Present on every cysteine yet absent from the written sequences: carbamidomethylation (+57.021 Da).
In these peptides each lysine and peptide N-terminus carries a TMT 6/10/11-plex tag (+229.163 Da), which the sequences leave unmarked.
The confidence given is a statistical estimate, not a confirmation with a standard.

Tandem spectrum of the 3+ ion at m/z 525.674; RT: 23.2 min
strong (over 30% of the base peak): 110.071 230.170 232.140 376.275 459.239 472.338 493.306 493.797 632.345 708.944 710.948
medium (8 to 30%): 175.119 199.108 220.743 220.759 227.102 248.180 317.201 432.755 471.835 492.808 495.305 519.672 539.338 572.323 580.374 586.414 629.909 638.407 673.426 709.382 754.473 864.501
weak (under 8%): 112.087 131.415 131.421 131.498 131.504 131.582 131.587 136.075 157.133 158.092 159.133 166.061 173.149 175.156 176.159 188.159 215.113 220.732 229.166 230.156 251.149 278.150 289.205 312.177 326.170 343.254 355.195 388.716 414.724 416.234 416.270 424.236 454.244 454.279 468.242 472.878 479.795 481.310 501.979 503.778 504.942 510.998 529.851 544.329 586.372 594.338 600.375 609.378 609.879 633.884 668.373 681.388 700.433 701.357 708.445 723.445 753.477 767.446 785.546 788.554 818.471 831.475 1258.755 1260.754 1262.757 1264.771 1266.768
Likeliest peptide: SVTDKPIK, 0.99
PTMs: only the fixed ones; Molecular formula: C63[13C]12H130N13[15N]3O19; Theoretical neutral mass: 1574.0012 Da; Explained intensity: 30%; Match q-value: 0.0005; Species: Oceanidesulfovibrio marinus; Neutral mass: 1574.000 Da
Peak labels:
- 230.170: whole tag
- 289.205: a1
- 317.201: b1
- 376.275: y1
- 416.270: b2
- 472.338: y4 2+
- 495.305: b5 2+
- 519.672: parent-H2O 3+
- 529.851: y5 2+
- 580.374: y6 2+
- 586.414: y3
- 600.375: b7 2+
- 629.909: y7 2+
- 632.345: b4
Probably mixed in: NDIHPEVYK, 3+, precursor 524.96. Ions: b2 459.239, y2 539.338, b3 572.323, y3 638.407, b4 709.382, y4 767.446, y5 864.501

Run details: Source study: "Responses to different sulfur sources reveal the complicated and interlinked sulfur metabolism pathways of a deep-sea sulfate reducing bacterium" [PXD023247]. Taxon: Oceanidesulfovibrio marinus. Experimental condition: run type: fraction series; strain: CS1; material: cells. The proteins underwent trypsin digestion. Instrument = Q Exactive Plus; fragmentation = HCD.